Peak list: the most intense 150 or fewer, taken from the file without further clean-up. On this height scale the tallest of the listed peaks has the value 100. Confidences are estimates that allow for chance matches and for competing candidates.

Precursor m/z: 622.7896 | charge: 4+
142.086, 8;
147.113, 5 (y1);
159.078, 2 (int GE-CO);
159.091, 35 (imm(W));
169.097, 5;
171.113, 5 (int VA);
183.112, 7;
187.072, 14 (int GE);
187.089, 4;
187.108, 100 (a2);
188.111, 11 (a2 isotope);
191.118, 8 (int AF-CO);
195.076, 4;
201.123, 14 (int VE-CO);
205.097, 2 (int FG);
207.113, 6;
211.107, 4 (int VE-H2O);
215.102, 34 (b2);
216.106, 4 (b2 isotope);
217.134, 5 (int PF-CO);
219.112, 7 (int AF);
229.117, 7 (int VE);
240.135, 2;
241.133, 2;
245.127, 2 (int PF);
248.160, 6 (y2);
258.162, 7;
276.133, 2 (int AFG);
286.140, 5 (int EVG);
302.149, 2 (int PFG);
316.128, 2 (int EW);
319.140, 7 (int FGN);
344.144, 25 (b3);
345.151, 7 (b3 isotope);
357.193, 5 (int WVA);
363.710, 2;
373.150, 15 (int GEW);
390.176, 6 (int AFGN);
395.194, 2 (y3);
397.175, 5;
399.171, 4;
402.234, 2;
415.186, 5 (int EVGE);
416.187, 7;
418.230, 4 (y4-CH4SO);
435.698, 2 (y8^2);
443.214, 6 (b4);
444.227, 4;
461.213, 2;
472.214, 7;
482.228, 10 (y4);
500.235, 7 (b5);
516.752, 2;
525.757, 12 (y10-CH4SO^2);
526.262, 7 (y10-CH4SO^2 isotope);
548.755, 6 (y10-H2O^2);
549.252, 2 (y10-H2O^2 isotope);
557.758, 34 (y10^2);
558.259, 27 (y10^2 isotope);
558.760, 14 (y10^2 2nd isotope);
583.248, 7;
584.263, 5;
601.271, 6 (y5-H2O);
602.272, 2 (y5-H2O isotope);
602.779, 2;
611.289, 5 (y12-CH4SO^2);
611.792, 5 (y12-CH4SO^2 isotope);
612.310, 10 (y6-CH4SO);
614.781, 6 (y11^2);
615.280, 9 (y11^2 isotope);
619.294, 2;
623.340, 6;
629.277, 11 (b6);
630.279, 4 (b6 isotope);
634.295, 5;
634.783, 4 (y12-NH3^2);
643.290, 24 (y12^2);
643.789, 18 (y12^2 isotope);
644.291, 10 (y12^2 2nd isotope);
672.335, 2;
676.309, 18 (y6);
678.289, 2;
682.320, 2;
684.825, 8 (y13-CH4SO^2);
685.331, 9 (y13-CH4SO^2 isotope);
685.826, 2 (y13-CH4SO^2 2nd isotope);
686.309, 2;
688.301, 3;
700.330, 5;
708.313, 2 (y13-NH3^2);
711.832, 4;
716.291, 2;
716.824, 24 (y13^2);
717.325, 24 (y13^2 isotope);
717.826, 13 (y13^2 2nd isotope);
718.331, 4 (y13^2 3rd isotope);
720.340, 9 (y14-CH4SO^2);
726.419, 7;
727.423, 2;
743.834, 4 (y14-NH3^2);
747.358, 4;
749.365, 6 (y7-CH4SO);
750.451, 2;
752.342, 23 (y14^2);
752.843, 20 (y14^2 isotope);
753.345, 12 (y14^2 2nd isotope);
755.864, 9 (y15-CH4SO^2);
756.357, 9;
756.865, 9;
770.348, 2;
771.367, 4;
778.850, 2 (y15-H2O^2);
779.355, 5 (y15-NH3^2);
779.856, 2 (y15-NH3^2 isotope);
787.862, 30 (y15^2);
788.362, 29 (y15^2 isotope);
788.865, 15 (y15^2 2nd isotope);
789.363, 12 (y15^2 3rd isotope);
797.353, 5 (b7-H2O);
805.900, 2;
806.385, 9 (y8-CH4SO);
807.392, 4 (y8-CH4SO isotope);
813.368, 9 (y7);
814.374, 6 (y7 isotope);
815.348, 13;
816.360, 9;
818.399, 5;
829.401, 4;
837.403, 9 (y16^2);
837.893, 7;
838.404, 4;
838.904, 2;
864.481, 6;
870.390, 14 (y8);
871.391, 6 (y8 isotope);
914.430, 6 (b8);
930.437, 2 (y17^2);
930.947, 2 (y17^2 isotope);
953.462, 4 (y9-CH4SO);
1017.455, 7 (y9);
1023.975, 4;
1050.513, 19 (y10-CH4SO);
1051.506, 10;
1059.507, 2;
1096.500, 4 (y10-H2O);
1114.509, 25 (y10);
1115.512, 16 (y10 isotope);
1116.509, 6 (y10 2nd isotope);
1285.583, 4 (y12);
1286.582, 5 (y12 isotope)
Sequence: DVEVGEWVAAFGNPFGHGHSM[Oxidation]TK (very high)
Modified residues: oxidation on M21; Precursor mass error: +0.6 ppm; Share of listed intensity explained: 81%; Backbone bonds with an ion: 20 of 22; Measured neutral mass: 2487.129 Da

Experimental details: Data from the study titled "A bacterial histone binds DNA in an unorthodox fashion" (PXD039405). Peptides were produced with trypsin as the protease. Fragmentation type: HCD.